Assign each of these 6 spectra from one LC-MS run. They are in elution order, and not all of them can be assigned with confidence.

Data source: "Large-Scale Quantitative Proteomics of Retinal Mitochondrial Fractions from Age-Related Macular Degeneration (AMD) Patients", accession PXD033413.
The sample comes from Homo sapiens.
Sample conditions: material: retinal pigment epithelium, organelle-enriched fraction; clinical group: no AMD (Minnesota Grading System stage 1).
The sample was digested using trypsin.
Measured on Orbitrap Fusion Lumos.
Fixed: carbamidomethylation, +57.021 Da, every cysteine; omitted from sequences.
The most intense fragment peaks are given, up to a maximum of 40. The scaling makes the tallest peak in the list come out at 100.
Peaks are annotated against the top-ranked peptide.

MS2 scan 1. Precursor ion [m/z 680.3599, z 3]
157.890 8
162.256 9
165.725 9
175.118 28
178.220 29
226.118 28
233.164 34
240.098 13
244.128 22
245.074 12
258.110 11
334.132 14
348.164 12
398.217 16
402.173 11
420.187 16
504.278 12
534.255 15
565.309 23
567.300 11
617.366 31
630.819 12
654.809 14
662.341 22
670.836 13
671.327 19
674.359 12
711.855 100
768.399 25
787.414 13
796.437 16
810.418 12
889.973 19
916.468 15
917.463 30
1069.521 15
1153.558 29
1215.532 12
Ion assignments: 175.118: y1, 796.437: y7, 1069.521: y10, 711.855: y13++, 768.399: y14++, 889.973: y16++, 504.278: b4, 617.366: b5, 654.809: y12-NH3++, 244.128: b4-NH3++, 233.164: a2, 674.359: prec-H2O+++, 226.118: int. PQ
Call: FLDKLPQQTGDHAGIKDR - 90%

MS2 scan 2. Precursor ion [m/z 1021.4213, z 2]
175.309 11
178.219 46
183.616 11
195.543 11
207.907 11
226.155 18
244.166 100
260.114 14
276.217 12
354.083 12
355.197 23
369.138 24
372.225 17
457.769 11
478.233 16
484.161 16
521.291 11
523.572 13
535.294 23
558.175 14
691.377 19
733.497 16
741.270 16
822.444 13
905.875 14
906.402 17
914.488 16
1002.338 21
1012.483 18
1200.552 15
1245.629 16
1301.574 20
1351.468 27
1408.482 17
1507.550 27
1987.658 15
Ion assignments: 244.166: y2, 372.225: y3, 535.294: y4, 691.377: y6, 1200.552: y10, 1301.574: y11, 905.875: y15++, 369.138: b3, 484.161: b4, 741.270: b6, 1002.338: b8, 1351.468: b11, 1408.482: b12, 1507.550: b13, 226.155: y2-H2O, 355.197: y3-NH3
Call: ACHDQETCSFDGVYQPK - 99%

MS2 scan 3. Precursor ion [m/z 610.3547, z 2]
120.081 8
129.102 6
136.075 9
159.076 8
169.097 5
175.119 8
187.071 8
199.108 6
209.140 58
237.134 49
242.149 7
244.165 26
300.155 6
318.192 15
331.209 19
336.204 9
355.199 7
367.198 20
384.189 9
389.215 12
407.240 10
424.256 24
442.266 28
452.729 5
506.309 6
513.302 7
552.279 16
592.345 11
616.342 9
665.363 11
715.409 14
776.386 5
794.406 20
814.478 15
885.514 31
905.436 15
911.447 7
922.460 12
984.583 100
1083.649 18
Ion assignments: 665.363: y5, 442.266: b4, 129.102: y1-H2O, 424.256: b4-H2O, 136.075: imm Y
Call: KLAELQVYQK - 60%
Probable second peptide in the scan: HVVAVVLGDVGR [z=2] - 175.119: y1, 237.134: b2, 331.209: y3, 336.204: b3, 407.240: b4, 506.309: b5, 616.342: y6, 715.409: y7, 814.478: y8, 885.514: y9, 984.583: y10, 1083.649: y11

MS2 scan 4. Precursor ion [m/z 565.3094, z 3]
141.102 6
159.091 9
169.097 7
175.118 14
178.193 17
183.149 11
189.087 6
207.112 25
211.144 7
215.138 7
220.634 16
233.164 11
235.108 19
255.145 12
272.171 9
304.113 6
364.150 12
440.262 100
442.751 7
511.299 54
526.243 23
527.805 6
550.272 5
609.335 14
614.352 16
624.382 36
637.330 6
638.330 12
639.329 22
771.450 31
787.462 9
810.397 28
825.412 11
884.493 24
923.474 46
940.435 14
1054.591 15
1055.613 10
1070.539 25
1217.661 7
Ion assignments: 175.118: y1, 272.171: y2, 440.262: y4, 220.634: y4++, 511.299: y5, 624.382: y6, 771.450: y7, 639.329: b6, 810.397: b8, 923.474: b9, 1070.539: b10, 255.145: y2-NH3, 141.102: int. AP-CO, 169.097: int. AP
Call: YPHAAVNGLFLAPAPR - 99%

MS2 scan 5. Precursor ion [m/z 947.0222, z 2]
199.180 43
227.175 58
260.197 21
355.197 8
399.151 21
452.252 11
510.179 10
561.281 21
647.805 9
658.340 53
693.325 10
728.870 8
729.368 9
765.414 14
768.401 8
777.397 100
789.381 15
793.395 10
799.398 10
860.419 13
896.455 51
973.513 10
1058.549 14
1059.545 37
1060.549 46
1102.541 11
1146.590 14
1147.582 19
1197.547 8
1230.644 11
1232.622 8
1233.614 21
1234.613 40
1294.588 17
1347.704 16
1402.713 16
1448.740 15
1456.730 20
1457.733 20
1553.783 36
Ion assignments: 260.197: y2, 561.281: y5, 658.340: y6, 789.381: y7, 860.419: y8, 973.513: y9, 1102.541: y10, 1230.644: y11, 1456.730: y13, 728.870: y13++, 1553.783: y14, 777.397: y14++, 227.175: b2, 768.401: y14-H2O++, 199.180: a2, 355.197: int. PEK, 399.151: int. PGED, 452.252: int. PPEK, 729.368: y13++ isotope, 1457.733: y13 isotope
Call: IILPPEKELAMPGEDLK - 99%

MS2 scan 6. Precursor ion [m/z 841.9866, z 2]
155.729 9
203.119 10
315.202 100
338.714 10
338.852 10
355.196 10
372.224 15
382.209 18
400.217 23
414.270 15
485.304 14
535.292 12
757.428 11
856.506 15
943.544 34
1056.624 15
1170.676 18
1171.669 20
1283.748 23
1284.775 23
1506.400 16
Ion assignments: 315.202: y3, 414.270: y4, 856.506: y8, 943.544: y9, 1056.624: y10, 1170.676: y11, 1283.748: y12, 400.217: b5, 382.209: b5-H2O, 372.224: a5
Call: AGLSAINISLDTLVPAK - 90%